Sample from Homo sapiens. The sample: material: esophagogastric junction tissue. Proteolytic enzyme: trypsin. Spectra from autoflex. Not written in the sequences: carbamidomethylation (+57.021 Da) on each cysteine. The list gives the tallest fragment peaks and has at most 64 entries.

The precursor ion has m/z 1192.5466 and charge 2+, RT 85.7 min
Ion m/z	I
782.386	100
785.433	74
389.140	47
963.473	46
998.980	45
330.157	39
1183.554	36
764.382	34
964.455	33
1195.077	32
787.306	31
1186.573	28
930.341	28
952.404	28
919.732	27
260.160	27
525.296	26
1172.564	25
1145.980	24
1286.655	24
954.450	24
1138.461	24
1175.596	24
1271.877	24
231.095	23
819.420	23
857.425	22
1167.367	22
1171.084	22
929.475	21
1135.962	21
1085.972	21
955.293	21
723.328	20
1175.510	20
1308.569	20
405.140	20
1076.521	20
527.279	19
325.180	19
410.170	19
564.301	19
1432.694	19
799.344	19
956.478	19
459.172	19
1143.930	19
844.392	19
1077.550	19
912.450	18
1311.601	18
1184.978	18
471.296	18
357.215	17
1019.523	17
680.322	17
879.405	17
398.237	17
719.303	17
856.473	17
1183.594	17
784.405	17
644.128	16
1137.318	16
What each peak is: 952.404 y8+, 1138.461 y10+ +GE, 1308.569 y12+ +VA, 963.473 y17++, 998.980 y18++ +A, 459.172 b4+, 782.386 b7+ +PLL, 929.475 b8+ +F, 1076.521 b9+ +F, 1175.596 b10+ +V, 1432.694 b13+ +AGE, 954.450 y17-H2O++, 764.382 b7-H2O+, 231.095 a2+, 1183.554 precursor-H2O++, 471.296 PLLF internal
Peptide: EEEAPLLFFVAGEDDMTDSLR
Estimated confidence: fairly confident
Explained intensity: 31% | Bonds covered: 8 of 20 | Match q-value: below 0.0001 | Protein: Nucleoredoxin (NXN, Q6DKJ4) | Species: Homo sapiens | Measured neutral mass: 2383.079 Da | Residues the ladder does not order: P5-L7, G12-E13, D14-R21